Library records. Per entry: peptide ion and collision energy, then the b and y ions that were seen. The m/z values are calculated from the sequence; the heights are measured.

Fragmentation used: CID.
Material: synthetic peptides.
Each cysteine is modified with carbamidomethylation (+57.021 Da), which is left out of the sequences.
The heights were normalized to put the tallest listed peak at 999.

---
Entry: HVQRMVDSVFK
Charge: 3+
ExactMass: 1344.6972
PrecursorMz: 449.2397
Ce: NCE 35
mz: [147.113,237.135,261.151,294.181,326.671,347.692,365.193,376.205,393.250,413.212,433.719,477.235,480.282,521.294,526.769,555.292,595.309,600.303,604.826,652.335,694.377,751.403,825.417,953.462,1052.531]
intensity: [130,250,70,190,40,30,10,100,10,10,659,689,310,10,500,999,80,450,879,10,30,10,30,40,110]
annotation: ["y1","b2","b4 2+","y2","b5 2+","y6 2+","b3","b6 2+","y3","y7 2+","b7 2+","b8 2+","y4","b4","b9 2+","y9 2+","y5","b10 2+","y10 2+","b5","y6","b6","y7","b8","b9"]

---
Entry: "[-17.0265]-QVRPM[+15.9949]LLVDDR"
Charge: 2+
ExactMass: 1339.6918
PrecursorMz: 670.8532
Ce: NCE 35
mz: [290.146,365.708,367.209,405.173,487.752,504.241,565.803,583.797,611.297,615.337,617.325,724.381,730.409,837.465,877.445,936.534,974.498,1051.560,1166.587]
intensity: [739,170,80,50,50,40,10,10,20,20,60,20,30,30,10,80,70,999,270]
annotation: ["y2","y6 2+","b3","y3","y8 2+","y4","y9 2+","b10 2+","b5","y10 2+","y5","b6","y6","b7","y7","b8","y8","b9","b10"]

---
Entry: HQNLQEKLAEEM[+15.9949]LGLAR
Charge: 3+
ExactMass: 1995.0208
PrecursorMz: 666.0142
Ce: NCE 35
mz: [246.156,266.125,338.694,359.240,380.168,403.215,416.262,439.728,493.252,496.270,503.255,529.346,531.788,559.797,596.309,621.310,623.845,660.831,676.381,688.366,734.348,750.353,752.395,790.891,805.424,808.937,819.401,865.959,875.943,878.448,911.462,929.988,934.466,991.532,1005.503,1062.569,1118.587,1191.612]
intensity: [75,175,50,125,25,75,350,25,175,375,75,250,150,150,225,425,225,75,200,100,125,425,125,100,325,200,150,999,150,250,175,549,500,50,599,50,200,25]
annotation: ["y2","b2","y6 2+","y3","b3","y7 2+","y4","b7 2+","b4","b8 2+","y9 2+","y5","b9 2+","y10 2+","b10 2+","b5","y11 2+","b11 2+","y6","y12 2+","b12 2+","b6","y13 2+","b13 2+","y7","y14 2+","b14 2+","y15 2+","b15 2+","b7","b16 2+","y16 2+","y8","b8","y9","b9","y10","b10"]

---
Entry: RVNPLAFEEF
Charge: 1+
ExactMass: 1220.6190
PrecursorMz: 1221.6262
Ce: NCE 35
mz: [370.220,467.272,580.357,642.277,651.394,798.462,852.414,927.505,966.457,1056.547]
intensity: [30,10,60,10,90,160,100,999,30,969]
annotation: ["b3","b4","b5","y5","b6","b7","y7","b8","y8","b9"]

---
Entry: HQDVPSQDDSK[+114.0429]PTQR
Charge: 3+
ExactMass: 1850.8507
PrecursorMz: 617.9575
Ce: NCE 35
mz: [251.143,266.125,289.140,303.178,332.656,372.212,381.152,404.225,415.728,454.199,473.241,480.220,501.278,511.712,530.755,555.228,577.273,594.784,638.300,664.305,676.297,686.826,724.824,736.360,743.416,775.348,792.363,793.874,830.448,839.377,857.903,907.390,945.475,1022.417,1060.502,1109.449]
intensity: [20,50,40,30,20,100,110,40,440,10,150,589,999,20,170,30,110,100,40,60,90,390,40,130,130,70,120,130,110,10,90,150,80,230,70,20]
annotation: ["y4 2+","b2","b5 2+","y2","b6 2+","y5 2+","b3","y3","y6 2+","b8 2+","y7 2+","b4","y4","b9 2+","y8 2+","b10 2+","b5","y9 2+","y10 2+","b6","b11 2+","y11 2+","b12 2+","y12 2+","y5","b13 2+","b7","y13 2+","y6","b14 2+","y14 2+","b8","y7","b9","y8","b10"]

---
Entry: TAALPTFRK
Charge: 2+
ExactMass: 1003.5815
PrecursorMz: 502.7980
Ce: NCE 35
mz: [173.092,244.129,324.695,357.213,381.237,416.756,452.274,551.330,648.383,761.467,832.504,858.483]
intensity: [130,400,80,110,80,230,40,30,999,80,80,10]
annotation: ["b2","b3","y5 2+","b4","y6 2+","y7 2+","y8 2+","y4","y5","y6","y7","b8"]

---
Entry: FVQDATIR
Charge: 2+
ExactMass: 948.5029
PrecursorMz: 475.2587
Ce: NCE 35
mz: [175.119,247.144,288.203,352.190,375.203,389.251,401.725,460.288,490.230,561.267,575.315,662.314,703.373,775.398,802.442]
intensity: [50,290,40,240,130,90,30,80,30,40,310,10,999,20,20]
annotation: ["y1","b2","y2","y6 2+","b3","y3","y7 2+","y4","b4","b5","y5","b6","y6","b7","y7"]